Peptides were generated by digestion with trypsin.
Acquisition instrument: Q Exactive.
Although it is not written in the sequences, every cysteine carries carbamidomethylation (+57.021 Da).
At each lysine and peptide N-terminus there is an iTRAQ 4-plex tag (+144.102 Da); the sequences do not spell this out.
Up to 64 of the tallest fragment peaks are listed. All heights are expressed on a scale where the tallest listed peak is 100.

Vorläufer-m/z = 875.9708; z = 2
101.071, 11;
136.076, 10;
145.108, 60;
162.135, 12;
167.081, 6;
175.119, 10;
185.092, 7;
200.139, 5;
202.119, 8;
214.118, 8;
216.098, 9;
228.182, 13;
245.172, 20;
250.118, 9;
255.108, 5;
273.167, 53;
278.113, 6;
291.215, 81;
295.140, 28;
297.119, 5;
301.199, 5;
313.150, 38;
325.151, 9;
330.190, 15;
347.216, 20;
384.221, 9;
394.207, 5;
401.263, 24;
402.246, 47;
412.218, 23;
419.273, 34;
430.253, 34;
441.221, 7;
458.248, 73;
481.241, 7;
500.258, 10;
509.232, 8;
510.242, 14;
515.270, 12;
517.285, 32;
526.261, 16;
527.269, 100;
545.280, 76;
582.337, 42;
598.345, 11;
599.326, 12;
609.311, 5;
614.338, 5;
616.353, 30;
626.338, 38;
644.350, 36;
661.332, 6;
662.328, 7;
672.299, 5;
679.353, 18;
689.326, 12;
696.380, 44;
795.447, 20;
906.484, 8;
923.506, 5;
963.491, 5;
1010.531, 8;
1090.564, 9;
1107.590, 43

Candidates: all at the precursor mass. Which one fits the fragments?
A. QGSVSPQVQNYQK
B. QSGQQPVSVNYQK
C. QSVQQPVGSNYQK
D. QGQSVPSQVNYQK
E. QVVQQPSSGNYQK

The answer is D, QGQSVPSQVNYQK. Matching the b and y ions to the spectrum gives 7 for A, 7 for B, 5 for C, 13 for D and 5 for E.

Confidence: almost certain, 99%
Identified fragments: Imm-Q at 101.071 | Imm-Y at 136.076 | cleaved tag at 145.108 | int. PS-H2O at 167.081 | int. PS at 185.092 | int. VN at 214.118 | int. QS at 216.098 | a1 at 245.172 | int. NY-CO at 250.118 | b1 at 273.167 | int. NY at 278.113 | y1 at 291.215 | int. PSQ-H2O at 295.140 | int. PSQ at 313.150 | b2 at 330.190 | y2-H2O at 401.263 | y2-NH3 at 402.246 | int. QSVP at 412.218 | y2 at 419.273 | a3 at 430.253 | b3-NH3 at 441.221 | b3 at 458.248 | a4 at 517.285 | int. PSQVN at 526.261 | b4-H2O at 527.269 | b4 at 545.280 | y3 at 582.337 | a5 at 616.353 | b5-H2O at 626.338 | b5 at 644.350 | y4-NH3 at 679.353 | int. PSQVNY at 689.326 | y4 at 696.380 | y5 at 795.447 | y6-NH3 at 906.484 | y6 at 923.506 | y7 at 1010.531 | y8-NH3 at 1090.564 | y8 at 1107.590